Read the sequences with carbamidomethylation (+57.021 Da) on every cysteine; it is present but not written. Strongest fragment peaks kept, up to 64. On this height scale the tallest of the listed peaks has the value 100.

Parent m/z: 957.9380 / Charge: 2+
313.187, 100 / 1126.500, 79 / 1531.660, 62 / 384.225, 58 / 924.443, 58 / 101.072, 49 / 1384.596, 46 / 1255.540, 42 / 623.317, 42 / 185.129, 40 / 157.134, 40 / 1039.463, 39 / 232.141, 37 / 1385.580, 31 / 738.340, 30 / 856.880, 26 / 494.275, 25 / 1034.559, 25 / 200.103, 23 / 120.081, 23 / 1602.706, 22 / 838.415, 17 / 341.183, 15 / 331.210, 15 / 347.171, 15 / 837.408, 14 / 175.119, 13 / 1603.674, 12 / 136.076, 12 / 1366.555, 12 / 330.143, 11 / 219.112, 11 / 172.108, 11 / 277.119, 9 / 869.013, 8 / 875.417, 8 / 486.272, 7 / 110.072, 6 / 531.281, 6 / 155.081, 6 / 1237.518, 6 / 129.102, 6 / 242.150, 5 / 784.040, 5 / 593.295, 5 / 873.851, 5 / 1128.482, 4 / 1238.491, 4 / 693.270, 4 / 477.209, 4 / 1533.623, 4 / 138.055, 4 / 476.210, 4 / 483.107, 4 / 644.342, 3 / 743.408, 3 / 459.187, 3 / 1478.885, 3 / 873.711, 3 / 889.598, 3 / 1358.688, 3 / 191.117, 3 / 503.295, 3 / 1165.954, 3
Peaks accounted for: {"175.119": "y1", "232.141": "y2", "331.210": "y3", "494.275": "y4", "623.317": "y5", "738.340": "y6", "837.408": "y7", "924.443": "y8", "1039.463": "y9", "1126.500": "y10", "1255.540": "y11", "1384.596": "y12", "1531.660": "y13", "1602.706": "y14", "185.129": "b2", "313.187": "b3", "384.225": "b4", "1237.518": "y11-H2O", "856.880": "y15-H2O 2+", "157.134": "a2", "172.108": "int(QA-CO)", "191.117": "int(AF-CO)", "200.103": "int(QA)", "219.112": "int(AF)", "242.150": "int(IQ)", "277.119": "int(FE)", "347.171": "int(QAF)", "101.072": "imm. Q", "120.081": "imm. F", "136.076": "imm. Y"}
Best hit: AIQAFEESDSVDEYVGR (very high)
Calculated monoisotopic mass: 1913.8643 Da
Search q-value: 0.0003
Protein match: Kinesin-like protein (Tb11.02.2970, Q385N8)

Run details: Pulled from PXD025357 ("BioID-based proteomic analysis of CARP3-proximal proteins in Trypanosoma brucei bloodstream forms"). Sample origin: Trypanosoma brucei. Sample conditions: material: cells; time: bloodstream form. Peptides were generated by digestion with trypsin. The instrument used was Q Exactive. Where isotope peaks gave a fragment's charge, it was converted to its singly charged m/z.